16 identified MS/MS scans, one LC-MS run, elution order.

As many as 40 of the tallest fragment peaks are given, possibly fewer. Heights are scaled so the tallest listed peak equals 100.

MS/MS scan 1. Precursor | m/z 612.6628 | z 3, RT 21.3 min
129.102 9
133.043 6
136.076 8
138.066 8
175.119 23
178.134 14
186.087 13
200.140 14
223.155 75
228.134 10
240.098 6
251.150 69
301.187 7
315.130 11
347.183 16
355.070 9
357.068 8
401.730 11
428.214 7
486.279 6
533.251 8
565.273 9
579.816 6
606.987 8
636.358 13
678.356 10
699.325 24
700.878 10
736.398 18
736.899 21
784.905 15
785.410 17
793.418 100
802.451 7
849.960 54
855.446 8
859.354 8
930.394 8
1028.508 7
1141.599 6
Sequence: HLNAEIINEGEIATRR
Reliability: confident, 99%
Precursor error: +0.9 ppm | Explained intensity: 81% | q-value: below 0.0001
Ions assigned:
| m/z | ion |
|---|---|
| 175.12 | y1 |
| 802.45 | y7 |
| 401.73 | y7(2+) |
| 579.82 | y10(2+) |
| 636.36 | y11(2+) |
| 700.88 | y12(2+) |
| 736.40 | y13(2+) |
| 793.42 | y14(2+) |
| 849.96 | y15(2+) |
| 251.15 | b2 |
| 565.27 | b5 |
| 678.36 | b6 |
| 486.28 | y4-NH3 |
| 1028.51 | y9-NH3 |
| 1141.60 | y10-NH3 |
| 784.91 | y14-NH3(2+) |
| 347.18 | b3-H2O |
| 223.16 | a2 |
| 606.99 | p-NH3(3+) |
| 186.09 | int NA |
| 200.14 | int LN-CO |
| 228.13 | int LN |
| 315.13 | int NAE |
| 428.21 | int LNAE |
| 736.90 | y13(2+) 13C |
| 785.41 | y14-NH3(2+) 13C |

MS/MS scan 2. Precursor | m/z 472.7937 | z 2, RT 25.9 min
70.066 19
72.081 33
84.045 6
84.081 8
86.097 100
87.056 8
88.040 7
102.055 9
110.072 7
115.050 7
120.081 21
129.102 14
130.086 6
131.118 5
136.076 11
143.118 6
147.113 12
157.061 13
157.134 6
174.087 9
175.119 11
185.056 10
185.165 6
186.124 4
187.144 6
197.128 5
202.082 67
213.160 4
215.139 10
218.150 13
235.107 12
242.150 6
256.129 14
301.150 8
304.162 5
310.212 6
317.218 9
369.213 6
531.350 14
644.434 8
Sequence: SNVLTIVAK
Reliability: confident, 99%
Precursor error: +2.8 ppm | Explained intensity: 66% | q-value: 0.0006
Ions assigned:
| m/z | ion |
|---|---|
| 147.11 | y1 |
| 218.15 | y2 |
| 317.22 | y3 |
| 531.35 | y5 |
| 644.43 | y6 |
| 202.08 | b2 |
| 301.15 | b3 |
| 129.10 | y1-H2O |
| 130.09 | y1-NH3 |
| 185.06 | b2-NH3 |
| 174.09 | a2 |
| 185.17 | int VL-CO |
| 187.14 | int LT-CO |
| 197.13 | int LT-H2O |
| 213.16 | int VL |
| 215.14 | int LT |
| 72.08 | immonium V |
| 84.08 | immonium K-NH3 |
| 86.10 | immonium L/I |
| 87.06 | immonium N |

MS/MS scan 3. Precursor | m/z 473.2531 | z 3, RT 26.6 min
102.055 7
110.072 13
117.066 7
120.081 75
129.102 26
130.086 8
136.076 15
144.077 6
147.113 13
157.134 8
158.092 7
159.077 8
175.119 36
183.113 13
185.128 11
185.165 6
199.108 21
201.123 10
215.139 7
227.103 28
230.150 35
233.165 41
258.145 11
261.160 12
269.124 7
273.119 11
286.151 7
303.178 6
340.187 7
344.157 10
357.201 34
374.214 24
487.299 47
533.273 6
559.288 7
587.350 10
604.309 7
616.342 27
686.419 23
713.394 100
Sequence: LFTGNATPELAQR
Reliability: confident, 99%
Precursor error: +0.9 ppm | Explained intensity: 71% | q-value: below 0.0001
Ions assigned:
| m/z | ion |
|---|---|
| 175.12 | y1 |
| 303.18 | y2 |
| 374.21 | y3 |
| 487.30 | y4 |
| 616.34 | y5 |
| 713.39 | y6 |
| 357.20 | y6(2+) |
| 261.16 | b2 |
| 533.27 | b5 |
| 604.31 | b6 |
| 158.09 | y1-NH3 |
| 286.15 | y2-NH3 |
| 233.17 | a2 |
| 157.13 | int LA-CO |
| 159.08 | int TG |
| 185.13 | int LA |
| 199.11 | int TP |
| 227.10 | int PE |
| 273.12 | int TGN |
| 340.19 | int PEL |
| 344.16 | int TGNA |
| 102.06 | immonium E |
| 120.08 | immonium F |

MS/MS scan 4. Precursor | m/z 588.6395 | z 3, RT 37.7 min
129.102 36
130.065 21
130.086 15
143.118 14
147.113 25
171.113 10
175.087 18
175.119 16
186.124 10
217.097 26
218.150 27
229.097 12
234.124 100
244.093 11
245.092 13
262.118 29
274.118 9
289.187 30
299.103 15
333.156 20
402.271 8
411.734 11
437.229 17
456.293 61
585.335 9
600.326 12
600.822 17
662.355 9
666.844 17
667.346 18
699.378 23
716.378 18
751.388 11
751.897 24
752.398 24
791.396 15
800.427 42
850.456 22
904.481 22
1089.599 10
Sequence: NFAVDQGKLEEMIAAK
Reliability: confident, 99%
Precursor error: +2.4 ppm | Explained intensity: 63% | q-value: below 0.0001
Ions assigned:
| m/z | ion |
|---|---|
| 147.11 | y1 |
| 218.15 | y2 |
| 289.19 | y3 |
| 402.27 | y4 |
| 662.36 | y6 |
| 791.40 | y7 |
| 904.48 | y8 |
| 1089.60 | y10 |
| 666.84 | y12(2+) |
| 716.38 | y13(2+) |
| 751.90 | y14(2+) |
| 262.12 | b2 |
| 333.16 | b3 |
| 129.10 | y1-H2O |
| 130.09 | y1-NH3 |
| 600.33 | y11-H2O(2+) |
| 600.82 | y11-NH3(2+) |
| 245.09 | b2-NH3 |
| 234.12 | a2 |
| 143.12 | int AV-CO |
| 171.11 | int AV |
| 186.12 | int GK |
| 244.09 | int DQ |
| 667.35 | y12(2+) 13C |
| 752.40 | y14(2+) 13C |
Another precursor seems to contribute: LWHLSNVLTNEPAIR/3 at m/z 588.33, with y1 175.12, b3 437.23, y4 456.29, y5 585.34, y6 699.38, b6 751.39, y7 800.43, b7 850.46

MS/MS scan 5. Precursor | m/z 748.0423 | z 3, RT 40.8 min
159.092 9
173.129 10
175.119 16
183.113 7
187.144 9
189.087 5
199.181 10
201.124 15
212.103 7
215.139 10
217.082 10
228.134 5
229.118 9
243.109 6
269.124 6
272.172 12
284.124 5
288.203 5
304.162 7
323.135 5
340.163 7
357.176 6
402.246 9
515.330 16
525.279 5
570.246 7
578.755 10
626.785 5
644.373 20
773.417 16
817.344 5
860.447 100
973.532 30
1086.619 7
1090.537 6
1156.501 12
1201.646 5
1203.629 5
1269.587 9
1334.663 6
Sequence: GPNAGKWDNTDLISEELNLR
Reliability: confident, 99%
Precursor error: +1.1 ppm | Explained intensity: 83% | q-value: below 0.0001
Ions assigned:
| m/z | ion |
|---|---|
| 175.12 | y1 |
| 288.20 | y2 |
| 402.25 | y3 |
| 515.33 | y4 |
| 644.37 | y5 |
| 773.42 | y6 |
| 860.45 | y7 |
| 973.53 | y8 |
| 1086.62 | y9 |
| 1201.65 | y10 |
| 269.12 | b3 |
| 340.16 | b4 |
| 525.28 | b6 |
| 1156.50 | b11 |
| 578.76 | b11(2+) |
| 1269.59 | b12 |
| 323.14 | b4-NH3 |
| 570.25 | b11-NH3(2+) |
| 626.79 | b12-NH3(2+) |
| 173.13 | int IS-CO |
| 183.11 | int IS-H2O |
| 189.09 | int TD-CO |
| 201.12 | int IS |
| 212.10 | int PN |
| 217.08 | int TD |
| 228.13 | int LN |
| 229.12 | int DL |
| 243.11 | int NAG |
| 357.18 | int ELN |
| 159.09 | immonium W |

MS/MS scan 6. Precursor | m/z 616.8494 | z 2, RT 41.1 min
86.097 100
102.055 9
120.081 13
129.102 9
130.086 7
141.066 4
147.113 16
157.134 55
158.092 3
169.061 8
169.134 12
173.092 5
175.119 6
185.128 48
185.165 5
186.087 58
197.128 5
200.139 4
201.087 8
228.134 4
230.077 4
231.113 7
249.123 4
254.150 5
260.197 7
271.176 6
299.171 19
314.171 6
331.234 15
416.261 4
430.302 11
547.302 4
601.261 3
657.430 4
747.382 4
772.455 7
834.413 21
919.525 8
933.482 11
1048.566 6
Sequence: LAEFDNIVALK
Reliability: confident, 99%
Precursor error: +2.4 ppm | Explained intensity: 65% | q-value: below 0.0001
Ions assigned:
| m/z | ion |
|---|---|
| 147.11 | y1 |
| 260.20 | y2 |
| 331.23 | y3 |
| 430.30 | y4 |
| 657.43 | y6 |
| 772.46 | y7 |
| 919.53 | y8 |
| 1048.57 | y9 |
| 185.13 | b2 |
| 314.17 | b3 |
| 129.10 | y1-H2O |
| 130.09 | y1-NH3 |
| 157.13 | a2 |
| 173.09 | int AE-CO |
| 200.14 | int NI-CO |
| 201.09 | int AE |
| 228.13 | int NI |
| 230.08 | int DN |
| 86.10 | immonium L/I |
| 102.06 | immonium E |
| 120.08 | immonium F |

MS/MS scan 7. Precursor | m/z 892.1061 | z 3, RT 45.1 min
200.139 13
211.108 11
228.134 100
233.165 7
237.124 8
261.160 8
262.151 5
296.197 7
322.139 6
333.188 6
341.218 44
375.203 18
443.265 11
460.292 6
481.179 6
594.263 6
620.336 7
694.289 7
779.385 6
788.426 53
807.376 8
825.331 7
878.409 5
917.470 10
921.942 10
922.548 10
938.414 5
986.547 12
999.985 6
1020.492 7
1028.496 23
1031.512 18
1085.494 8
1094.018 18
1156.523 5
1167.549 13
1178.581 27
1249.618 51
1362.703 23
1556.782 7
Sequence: INLFMGGVGNDGHIAFNEPASSLASR
Reliability: confident, 99%
Precursor error: -0.2 ppm | Explained intensity: 80% | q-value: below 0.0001
Ions assigned:
| m/z | ion |
|---|---|
| 262.15 | y2 |
| 333.19 | y3 |
| 620.34 | y6 |
| 788.43 | y8 |
| 917.47 | y9 |
| 1031.51 | y10 |
| 1178.58 | y11 |
| 1249.62 | y12 |
| 1362.70 | y13 |
| 1556.78 | y15 |
| 921.94 | y18(2+) |
| 999.99 | y20(2+) |
| 1028.50 | y21(2+) |
| 1094.02 | y22(2+) |
| 1167.55 | y23(2+) |
| 228.13 | b2 |
| 341.22 | b3 |
| 1085.49 | y22-NH3(2+) |
| 211.11 | b2-NH3 |
| 200.14 | a2 |
| 233.17 | int LF-CO |
| 261.16 | int LF |
| 375.20 | int NLF |

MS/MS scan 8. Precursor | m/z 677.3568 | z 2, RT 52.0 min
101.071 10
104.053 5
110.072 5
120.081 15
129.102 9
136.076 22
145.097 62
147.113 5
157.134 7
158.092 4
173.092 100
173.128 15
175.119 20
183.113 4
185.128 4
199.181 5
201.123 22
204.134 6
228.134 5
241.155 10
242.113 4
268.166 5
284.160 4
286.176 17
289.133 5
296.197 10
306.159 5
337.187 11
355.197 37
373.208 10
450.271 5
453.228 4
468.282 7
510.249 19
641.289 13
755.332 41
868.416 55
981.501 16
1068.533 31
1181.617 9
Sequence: TALSILNMGFMR
Reliability: confident, 99%
Precursor error: +3.4 ppm | Explained intensity: 84% | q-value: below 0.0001
Ions assigned:
| m/z | ion |
|---|---|
| 175.12 | y1 |
| 306.16 | y2 |
| 453.23 | y3 |
| 510.25 | y4 |
| 641.29 | y5 |
| 755.33 | y6 |
| 868.42 | y7 |
| 981.50 | y8 |
| 1068.53 | y9 |
| 1181.62 | y10 |
| 173.09 | b2 |
| 286.18 | b3 |
| 373.21 | b4 |
| 158.09 | y1-NH3 |
| 289.13 | y2-NH3 |
| 268.17 | b3-H2O |
| 355.20 | b4-H2O |
| 468.28 | b5-H2O |
| 145.10 | a2 |
| 157.13 | int AL-CO |
| 173.13 | int LS-CO |
| 183.11 | int LS-H2O |
| 185.13 | int AL |
| 201.12 | int LS |
| 228.13 | int LN |
| 104.05 | immonium M |
| 120.08 | immonium F |

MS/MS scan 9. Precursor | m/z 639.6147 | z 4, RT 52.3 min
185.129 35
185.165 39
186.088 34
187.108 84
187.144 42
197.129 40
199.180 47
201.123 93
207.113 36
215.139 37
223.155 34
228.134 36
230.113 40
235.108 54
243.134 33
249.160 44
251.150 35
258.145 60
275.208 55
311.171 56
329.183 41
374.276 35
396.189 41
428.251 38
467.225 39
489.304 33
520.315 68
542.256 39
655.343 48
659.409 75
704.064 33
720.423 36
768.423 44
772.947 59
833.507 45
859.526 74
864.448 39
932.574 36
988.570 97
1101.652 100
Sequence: VSLGAPASGTAVTSAALLESLGIDVKK
Reliability: probable, 90%
Precursor error: +3.1 ppm | Explained intensity: 40% | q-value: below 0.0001
Ions assigned:
| m/z | ion |
|---|---|
| 275.21 | y2 |
| 374.28 | y3 |
| 489.30 | y4 |
| 659.41 | y6 |
| 859.53 | y8 |
| 988.57 | y9 |
| 1101.65 | y10 |
| 772.95 | y15(2+) |
| 187.11 | b2 |
| 428.25 | b5 |
| 230.11 | int GTA |
| 258.15 | int SLG |
| 329.18 | int SLGA |

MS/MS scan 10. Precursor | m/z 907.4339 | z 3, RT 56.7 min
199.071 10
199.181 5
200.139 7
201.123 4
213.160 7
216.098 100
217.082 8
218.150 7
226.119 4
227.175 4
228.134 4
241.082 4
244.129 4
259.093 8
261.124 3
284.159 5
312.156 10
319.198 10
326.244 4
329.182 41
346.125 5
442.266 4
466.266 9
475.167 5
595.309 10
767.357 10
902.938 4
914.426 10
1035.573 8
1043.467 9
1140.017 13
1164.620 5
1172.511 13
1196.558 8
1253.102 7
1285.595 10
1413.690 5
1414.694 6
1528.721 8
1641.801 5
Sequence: SQLLSEEEYLDKLEEFGDEFTAK
Reliability: confident, 99%
Precursor error: +1.7 ppm | Explained intensity: 90% | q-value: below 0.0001
Ions assigned:
| m/z | ion |
|---|---|
| 218.15 | y2 |
| 319.20 | y3 |
| 466.27 | y4 |
| 595.31 | y5 |
| 767.36 | y7 |
| 914.43 | y8 |
| 1043.47 | y9 |
| 1172.51 | y10 |
| 1285.60 | y11 |
| 1413.69 | y12 |
| 1528.72 | y13 |
| 1641.80 | y14 |
| 902.94 | y15(2+) |
| 1140.02 | y19(2+) |
| 1196.56 | y20(2+) |
| 1253.10 | y21(2+) |
| 216.10 | b2 |
| 329.18 | b3 |
| 442.27 | b4 |
| 200.14 | y2-H2O |
| 201.12 | y2-NH3 |
| 199.07 | b2-NH3 |
| 312.16 | b3-NH3 |
| 199.18 | int LL-CO |
| 217.08 | int SE |
| 227.18 | int LL |
| 241.08 | int EE-H2O |
| 244.13 | int DK |
| 259.09 | int EE |
| 346.13 | int SEE |
| 475.17 | int SEEE |
| 1414.69 | y12 13C |

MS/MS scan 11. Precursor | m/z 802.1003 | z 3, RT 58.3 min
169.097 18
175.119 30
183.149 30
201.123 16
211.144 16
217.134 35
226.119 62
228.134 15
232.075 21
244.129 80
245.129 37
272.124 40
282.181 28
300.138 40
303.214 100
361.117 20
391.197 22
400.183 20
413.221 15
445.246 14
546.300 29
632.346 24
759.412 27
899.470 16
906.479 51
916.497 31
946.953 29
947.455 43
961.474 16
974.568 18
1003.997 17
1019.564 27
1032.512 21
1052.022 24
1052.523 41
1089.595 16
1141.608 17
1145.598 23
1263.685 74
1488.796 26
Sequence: MPALYLNLPQPFIFNVAGDKR
Reliability: confident, 99%
Precursor error: +0.7 ppm | Explained intensity: 70% | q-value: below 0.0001
Ions assigned:
| m/z | ion |
|---|---|
| 175.12 | y1 |
| 303.21 | y2 |
| 546.30 | y5 |
| 759.41 | y7 |
| 906.48 | y8 |
| 1019.56 | y9 |
| 1263.69 | y11 |
| 632.35 | y11(2+) |
| 1488.80 | y13 |
| 300.14 | b3 |
| 413.22 | b4 |
| 916.50 | b8 |
| 1141.61 | b10 |
| 899.47 | b8-NH3 |
| 169.10 | int PA |
| 183.15 | int LP-CO |
| 211.14 | int LP |
| 217.13 | int PF-CO |
| 226.12 | int PQ |
| 228.13 | int LN |
| 244.13 | int DK |
| 245.13 | int PF |
| 282.18 | int PAL |
| 391.20 | int YLN |
| 445.25 | int PALY |

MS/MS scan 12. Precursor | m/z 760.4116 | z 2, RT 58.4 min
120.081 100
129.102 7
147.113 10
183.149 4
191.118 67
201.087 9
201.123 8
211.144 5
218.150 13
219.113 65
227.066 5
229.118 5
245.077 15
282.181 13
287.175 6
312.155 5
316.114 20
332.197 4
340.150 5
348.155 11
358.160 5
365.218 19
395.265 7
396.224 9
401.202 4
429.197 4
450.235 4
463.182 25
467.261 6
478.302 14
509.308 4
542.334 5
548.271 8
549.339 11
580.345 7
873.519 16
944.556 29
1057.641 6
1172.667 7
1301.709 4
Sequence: FAEDIANPLALFAK
Reliability: confident, 99%
Precursor error: +0.3 ppm | Explained intensity: 92% | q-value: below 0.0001
Ions assigned:
| m/z | ion |
|---|---|
| 147.11 | y1 |
| 218.15 | y2 |
| 365.22 | y3 |
| 478.30 | y4 |
| 549.34 | y5 |
| 873.52 | y8 |
| 944.56 | y9 |
| 1057.64 | y10 |
| 1172.67 | y11 |
| 1301.71 | y12 |
| 219.11 | b2 |
| 348.16 | b3 |
| 463.18 | b4 |
| 129.10 | y1-H2O |
| 201.12 | y2-NH3 |
| 191.12 | a2 |
| 183.15 | int PL-CO |
| 201.09 | int AE |
| 211.14 | int PL |
| 227.07 | int ED-H2O |
| 229.12 | int DI |
| 245.08 | int ED |
| 282.18 | int PLA |
| 316.11 | int AED |
| 332.20 | int ALF |
| 340.15 | int EDI-H2O |
| 358.16 | int EDI |
| 395.27 | int PLAL |
| 396.22 | int IANP |
| 429.20 | int AEDI |
| 542.33 | int PLALF |
| 120.08 | immonium F |

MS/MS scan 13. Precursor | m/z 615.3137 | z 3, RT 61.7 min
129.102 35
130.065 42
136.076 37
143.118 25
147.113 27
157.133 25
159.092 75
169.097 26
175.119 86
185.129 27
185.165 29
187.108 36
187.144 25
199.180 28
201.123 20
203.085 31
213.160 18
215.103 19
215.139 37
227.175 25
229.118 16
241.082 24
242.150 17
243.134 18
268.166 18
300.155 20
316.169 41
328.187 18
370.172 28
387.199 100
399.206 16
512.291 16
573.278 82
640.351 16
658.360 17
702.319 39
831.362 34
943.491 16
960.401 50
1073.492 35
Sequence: MALLQTLIEEEWPDR
Reliability: confident, 99%
Precursor error: +0.4 ppm | Explained intensity: 65% | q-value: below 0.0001
Ions assigned:
| m/z | ion |
|---|---|
| 175.12 | y1 |
| 387.20 | y3 |
| 573.28 | y4 |
| 702.32 | y5 |
| 831.36 | y6 |
| 960.40 | y7 |
| 1073.49 | y8 |
| 203.09 | b2 |
| 316.17 | b3 |
| 658.36 | b6 |
| 370.17 | y3-NH3 |
| 640.35 | b6-H2O |
| 157.13 | int AL-CO |
| 185.13 | int AL |
| 187.14 | int TL-CO |
| 199.18 | int LL-CO |
| 215.14 | int TL |
| 227.18 | int LL |
| 242.15 | int LQ |
| 243.13 | int IE |
| 159.09 | immonium W |

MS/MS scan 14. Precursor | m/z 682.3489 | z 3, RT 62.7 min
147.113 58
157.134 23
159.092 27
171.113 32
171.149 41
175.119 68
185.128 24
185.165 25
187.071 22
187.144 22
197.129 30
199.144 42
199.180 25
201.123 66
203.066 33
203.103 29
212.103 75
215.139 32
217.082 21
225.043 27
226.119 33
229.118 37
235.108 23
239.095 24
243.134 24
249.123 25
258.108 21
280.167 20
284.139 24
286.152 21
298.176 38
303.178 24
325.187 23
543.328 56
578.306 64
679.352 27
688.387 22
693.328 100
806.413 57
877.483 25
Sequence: WGLLQEGMPNLLDFQQR
Reliability: probable, 90%
Precursor error: +2.4 ppm | Explained intensity: 27% | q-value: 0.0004
Ions assigned:
| m/z | ion |
|---|---|
| 175.12 | y1 |
| 303.18 | y2 |
| 578.31 | y4 |
| 693.33 | y5 |
| 806.41 | y6 |
| 286.15 | y2-NH3 |
| 325.19 | int PNL |
| 159.09 | immonium W |

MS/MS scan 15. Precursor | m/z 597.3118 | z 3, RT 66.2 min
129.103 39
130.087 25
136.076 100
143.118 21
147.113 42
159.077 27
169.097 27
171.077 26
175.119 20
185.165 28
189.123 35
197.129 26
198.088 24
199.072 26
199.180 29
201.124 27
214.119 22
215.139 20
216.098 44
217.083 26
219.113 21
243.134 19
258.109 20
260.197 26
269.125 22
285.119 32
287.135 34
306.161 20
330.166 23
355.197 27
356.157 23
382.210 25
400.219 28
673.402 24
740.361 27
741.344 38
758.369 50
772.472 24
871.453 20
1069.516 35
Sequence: QSAITQELSEIVSGASAV
Reliability: probable, 90%
Precursor error: +1.7 ppm | Explained intensity: 37% | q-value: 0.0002
Ions assigned:
| m/z | ion |
|---|---|
| 189.12 | y2 |
| 216.10 | b2 |
| 287.14 | b3 |
| 400.22 | b4 |
| 758.37 | b7 |
| 871.45 | b8 |
| 198.09 | b2-H2O |
| 199.07 | b2-NH3 |
| 269.13 | b3-H2O |
| 382.21 | b4-H2O |
| 740.36 | b7-H2O |
| 741.34 | b7-NH3 |
| 1069.52 | b10-H2O |
| 330.17 | int ELS |

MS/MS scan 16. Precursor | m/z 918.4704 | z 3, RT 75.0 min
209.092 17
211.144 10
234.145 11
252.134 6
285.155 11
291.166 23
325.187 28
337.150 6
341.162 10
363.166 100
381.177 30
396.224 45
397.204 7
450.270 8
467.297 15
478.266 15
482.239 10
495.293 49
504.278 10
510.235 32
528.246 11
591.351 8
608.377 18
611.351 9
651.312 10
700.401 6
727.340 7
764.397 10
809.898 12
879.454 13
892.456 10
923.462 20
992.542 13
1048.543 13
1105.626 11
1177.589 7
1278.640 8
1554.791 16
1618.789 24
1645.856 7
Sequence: [Gln->pyro-Glu]-QPATFPLNAVIPGWTEGVQLM[Oxidation]NVGSK
Reliability: confident, 99%
Precursor error: -0.0 ppm | Explained intensity: 81% | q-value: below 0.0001
Ions assigned:
| m/z | ion |
|---|---|
| 234.15 | y2 |
| 291.17 | y3 |
| 504.28 | y5 |
| 651.31 | y6 |
| 764.40 | y7 |
| 892.46 | y8 |
| 1048.54 | y10 |
| 1177.59 | y11 |
| 1278.64 | y12 |
| 1618.79 | y15 |
| 809.90 | y15(2+) |
| 209.09 | b2 |
| 381.18 | b4 |
| 528.25 | b5 |
| 923.46 | b9 |
| 700.40 | y7-CH4SO |
| 1554.79 | y15-CH4SO |
| 363.17 | b4-H2O |
| 510.24 | b5-H2O |
| 252.13 | a3 |
| 211.14 | int PL |
| 285.16 | int NAV |
| 325.19 | int PLN |
| 341.16 | int PGW |
| 396.22 | int PLNA |
| 495.29 | int PLNAV |
| 608.38 | int PLNAVI |

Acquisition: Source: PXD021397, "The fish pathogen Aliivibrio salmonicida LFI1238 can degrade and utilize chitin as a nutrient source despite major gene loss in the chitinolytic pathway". The sample was taken from Aliivibrio salmonicida LFI1238. Sample details: strain: LFI1238; medium: minimal medium with 1% beta-chitin as sole carbon source; time: mid-exponential phase. Digestion: trypsin. Fragment spectra were generated by HCD and measured on Q Exactive.